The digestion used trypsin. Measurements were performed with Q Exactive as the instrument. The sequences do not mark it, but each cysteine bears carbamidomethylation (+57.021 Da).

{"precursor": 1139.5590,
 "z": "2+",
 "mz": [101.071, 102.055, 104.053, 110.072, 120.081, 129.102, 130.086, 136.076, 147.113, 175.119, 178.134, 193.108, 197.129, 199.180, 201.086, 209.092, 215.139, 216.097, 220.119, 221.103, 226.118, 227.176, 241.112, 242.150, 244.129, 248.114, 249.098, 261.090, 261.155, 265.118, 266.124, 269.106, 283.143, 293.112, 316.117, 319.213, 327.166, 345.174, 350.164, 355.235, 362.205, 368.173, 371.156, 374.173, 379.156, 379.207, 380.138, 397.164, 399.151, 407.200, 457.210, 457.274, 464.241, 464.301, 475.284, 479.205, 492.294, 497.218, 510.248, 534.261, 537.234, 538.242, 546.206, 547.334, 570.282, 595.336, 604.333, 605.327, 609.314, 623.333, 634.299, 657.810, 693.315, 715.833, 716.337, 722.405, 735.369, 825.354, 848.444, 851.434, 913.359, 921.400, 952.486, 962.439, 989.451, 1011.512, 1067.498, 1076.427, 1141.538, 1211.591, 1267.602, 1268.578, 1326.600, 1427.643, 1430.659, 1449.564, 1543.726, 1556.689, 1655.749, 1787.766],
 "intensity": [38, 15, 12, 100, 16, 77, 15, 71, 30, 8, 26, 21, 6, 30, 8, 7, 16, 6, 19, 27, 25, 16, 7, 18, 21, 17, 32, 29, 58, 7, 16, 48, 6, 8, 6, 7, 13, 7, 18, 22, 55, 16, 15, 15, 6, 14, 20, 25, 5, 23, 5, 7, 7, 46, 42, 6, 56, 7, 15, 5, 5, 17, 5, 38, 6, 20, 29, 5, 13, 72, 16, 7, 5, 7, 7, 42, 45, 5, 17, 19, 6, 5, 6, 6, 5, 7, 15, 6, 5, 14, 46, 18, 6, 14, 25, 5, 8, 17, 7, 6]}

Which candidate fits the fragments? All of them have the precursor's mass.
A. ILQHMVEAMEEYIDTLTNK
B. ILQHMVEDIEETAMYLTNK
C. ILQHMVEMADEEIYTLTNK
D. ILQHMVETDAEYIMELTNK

ILQHMVETDAEYIMELTNK, labeled D.

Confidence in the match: very strong
Fragment assignments: imm. Q = 101.071, imm. E = 102.055, imm. M = 104.053, imm. H = 110.072, y1-H2O = 129.102, y1-NH3 = 130.086, imm. Y = 136.076, y1 = 147.113, internal-LT-H2O = 197.129, a2 = 199.180, internal-AE = 201.086, internal-LT = 215.139, internal-TN = 216.097, b2 = 227.176, internal-HM-CO = 241.112, internal-LQ = 242.150, y2-NH3 = 244.129, internal-ME = 261.090, y2 = 261.155, internal-EY-CO = 265.118, internal-QH = 266.124, internal-HM = 269.106, internal-EY = 293.112, y3-NH3 = 345.174, b3 = 355.235, y3 = 362.205, internal-HMV = 368.173, internal-IME = 374.173, internal-LQH = 379.207, internal-QHM = 397.164, y4-H2O = 457.274, y4 = 475.284, b4 = 492.294, internal-HMVE = 497.218, internal-LQHM = 510.248, b9^2 = 534.261, internal-EYIM = 537.234, a5 = 595.336, y5 = 604.333, b5-H2O = 605.327, b5 = 623.333, b11^2 = 634.299, b12^2 = 715.833, b12^2 13C = 716.337, b6 = 722.405, y6 = 735.369, y7 = 848.444, b7 = 851.434, b8 = 952.486, y16^2 = 962.439, y8 = 1011.512, b9 = 1067.498, y10 = 1211.591, b11 = 1267.602, y11 = 1326.600, b12 = 1430.659, b13 = 1543.726, y13 = 1556.689